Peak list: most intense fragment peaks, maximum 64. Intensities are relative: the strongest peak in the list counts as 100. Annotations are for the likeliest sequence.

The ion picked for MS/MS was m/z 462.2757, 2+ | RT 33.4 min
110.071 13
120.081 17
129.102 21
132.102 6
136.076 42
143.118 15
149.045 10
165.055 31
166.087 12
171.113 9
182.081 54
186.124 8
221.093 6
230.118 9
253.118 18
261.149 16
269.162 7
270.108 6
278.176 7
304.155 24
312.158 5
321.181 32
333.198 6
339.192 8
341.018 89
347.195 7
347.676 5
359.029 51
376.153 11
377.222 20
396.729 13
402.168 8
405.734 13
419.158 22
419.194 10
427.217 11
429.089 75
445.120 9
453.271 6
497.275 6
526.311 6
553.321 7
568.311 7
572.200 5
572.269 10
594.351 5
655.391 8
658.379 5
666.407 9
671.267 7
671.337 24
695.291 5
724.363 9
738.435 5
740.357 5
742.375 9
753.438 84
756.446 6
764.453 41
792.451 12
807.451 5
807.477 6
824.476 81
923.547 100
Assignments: y1 (132.102), y2 (269.162), y4 (553.321), y5 (666.407), y6 (753.438), y6++ (377.222), y7 (824.476), b2 (171.113), b6 (655.391), b7 (792.451), b7++ (396.729), y7-NH3 (807.451), a2 (143.118), a7 (764.453), prec-H2O++ (453.271), prec (923.547), immonium H (110.071)
Best candidate: VASIRQHL
Estimated confidence: 99%
Modifications: none | Intensity explained: 36% | Bonds covered: 6 of 7 | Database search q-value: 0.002 | Protein match: COP9 signalosome complex subunit 4 (COPS4, Q9BT78) | Neutral mass: 922.537 Da | Order not shown by the fragments: R5-Q6

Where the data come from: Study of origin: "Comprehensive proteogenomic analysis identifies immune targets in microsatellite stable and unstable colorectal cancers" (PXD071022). The specimen is from Homo sapiens. Conditions of this sample: material: primary tumor tissue (colon); clinical group: colorectal adenocarcinoma; extract: HLA class I peptides (W6/32 immunoprecipitation). Prep note: protease digestion skipped. Instrument used: Orbitrap Ascend.